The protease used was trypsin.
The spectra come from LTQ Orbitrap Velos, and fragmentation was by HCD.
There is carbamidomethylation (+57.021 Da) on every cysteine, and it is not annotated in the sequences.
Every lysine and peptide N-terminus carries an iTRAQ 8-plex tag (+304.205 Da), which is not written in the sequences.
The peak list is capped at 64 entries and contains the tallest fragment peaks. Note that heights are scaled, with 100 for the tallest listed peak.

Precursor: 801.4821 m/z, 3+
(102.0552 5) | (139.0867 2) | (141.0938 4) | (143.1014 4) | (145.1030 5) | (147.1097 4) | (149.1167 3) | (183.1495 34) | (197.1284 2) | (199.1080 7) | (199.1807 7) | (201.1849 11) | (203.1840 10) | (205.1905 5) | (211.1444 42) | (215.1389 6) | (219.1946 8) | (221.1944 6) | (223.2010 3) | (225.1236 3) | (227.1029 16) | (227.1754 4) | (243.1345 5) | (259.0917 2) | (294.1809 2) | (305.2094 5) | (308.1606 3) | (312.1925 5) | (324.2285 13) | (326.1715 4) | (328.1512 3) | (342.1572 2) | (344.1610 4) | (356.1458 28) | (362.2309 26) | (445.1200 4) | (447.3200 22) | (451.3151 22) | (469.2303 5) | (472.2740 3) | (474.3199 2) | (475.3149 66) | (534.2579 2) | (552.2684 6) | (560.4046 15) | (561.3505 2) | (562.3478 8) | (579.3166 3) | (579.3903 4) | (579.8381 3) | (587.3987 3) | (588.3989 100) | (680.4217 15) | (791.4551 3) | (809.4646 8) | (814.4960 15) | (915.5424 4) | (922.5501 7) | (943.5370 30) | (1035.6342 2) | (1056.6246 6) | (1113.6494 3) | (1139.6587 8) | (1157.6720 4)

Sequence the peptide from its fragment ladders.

From precursor m/z 801.4821 and charge 3+, the neutral mass comes to 2401.424 Da.

For the y series, read from the C-terminus and start from water plus a proton (19.018):
y1 451.3151: +432.2973 = K(+304.21)
y3 680.4217: +229.1066 = perhaps Q + T (order unknown)
y4 809.4646: +129.0429 = E
y5 922.5501: +113.0855 = L/I
y6 1035.6342: +113.0841 = L/I
MH+ - last y ion: 1366.80 = a stretch that the mass alone does not identify

b ladder as read from the N-terminus, with a proton (1.007) as the base:
b1 362.2309: +361.2236 = G with the terminal +304.21
b2 475.3149: +113.0840 = L/I
b3 588.3989: +113.0840 = L/I
b5 814.4960: +226.0971 = perhaps E + P (order unknown)
b6 943.5370: +129.0410 = E
b7 1056.6246: +113.0876 = L/I
b8 1157.6720: +101.0474 = T

From b 1157.6720, y 1035.6342 and the neutral mass: 210.13 = perhaps L/I + P (order unknown)

These singly charged ions give only part of the sequence: GLL[226.0971 Da]ELT[210.13 Da]LLE[229.1066 Da]K. Any L could be I.

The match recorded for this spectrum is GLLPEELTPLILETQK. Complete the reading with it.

- PE: calculated 226.095, observed 226.0971
- PL: calculated 210.137, observed 210.13
- TQ: calculated 229.106, observed 229.1066
The whole peptide comes to 2401.429 Da, against 2401.424 measured.

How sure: 99%
Assignments: b3 = 588.40; b2 = 475.31; internal-LP = 211.14; internal-LP-CO = 183.15; b6 = 943.54; internal-PEE = 356.15; b1 = 362.23; y1 = 451.32; a2 = 447.32; internal-PE = 227.10; b5 = 814.50; y3 = 680.42; a3 = 560.40; internal-LLP = 324.23; b8-H2O = 1139.66; y4 = 809.46; y2-NH3 = 562.35; internal-TP = 199.11; internal-LL-CO = 199.18; y5 = 922.55; internal-LT = 215.14; b7 = 1056.62; internal-LPEE = 469.23; internal-EL = 243.13; internal-LTP = 312.19; imm(E) = 102.06; whole tag = 305.21; b8 = 1157.67; internal-LL = 227.18; a6 = 915.54; y4-H2O = 791.46; internal-EL-H2O = 225.12; internal-LT-H2O = 197.13; internal-EE = 259.09; y6 = 1035.63; internal-LTP-H2O = 294.18